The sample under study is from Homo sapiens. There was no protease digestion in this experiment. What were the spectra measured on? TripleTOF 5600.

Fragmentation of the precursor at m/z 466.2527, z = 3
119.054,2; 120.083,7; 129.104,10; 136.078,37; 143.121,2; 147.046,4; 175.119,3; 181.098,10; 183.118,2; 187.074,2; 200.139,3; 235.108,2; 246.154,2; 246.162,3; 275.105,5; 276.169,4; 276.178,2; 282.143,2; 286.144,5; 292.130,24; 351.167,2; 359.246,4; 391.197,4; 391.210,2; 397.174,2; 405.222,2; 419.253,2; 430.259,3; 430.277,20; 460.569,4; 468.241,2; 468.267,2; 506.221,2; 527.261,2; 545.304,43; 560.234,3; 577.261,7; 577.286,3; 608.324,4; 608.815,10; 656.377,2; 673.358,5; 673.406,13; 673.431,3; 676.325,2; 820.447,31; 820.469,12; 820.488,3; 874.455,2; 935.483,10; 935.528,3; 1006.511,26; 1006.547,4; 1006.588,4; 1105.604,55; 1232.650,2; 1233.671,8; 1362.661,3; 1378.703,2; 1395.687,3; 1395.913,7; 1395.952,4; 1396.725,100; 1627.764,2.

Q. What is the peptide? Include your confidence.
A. YQVADFKDALAR
Posterior probability: 90%
Alternative assignments: none found

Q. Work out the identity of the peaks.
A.
ion	m/z
y1	175.119
y2	246.154
y3	359.246
y4	430.277
y5	545.304
y6	673.406
y7	820.469
y8	935.483
y9	1006.547
y10	1105.604
y11	1233.671
b2	292.130
b3	391.197
b5	577.261
y6-NH3	656.377
y11-H2O++	608.324
y11-NH3++	608.815
b2-NH3	275.105
b5-NH3	560.234
parent-NH3+++	460.569
parent	1396.725
int. FK	276.169
imm. F	120.083
imm. Y	136.078

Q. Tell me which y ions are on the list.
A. y1, y2, y3, y4, y5, y6, y7, y8, y9, y10 and y11.

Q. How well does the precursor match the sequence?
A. We calculate m/z 466.2455, so the error is +15.4 ppm.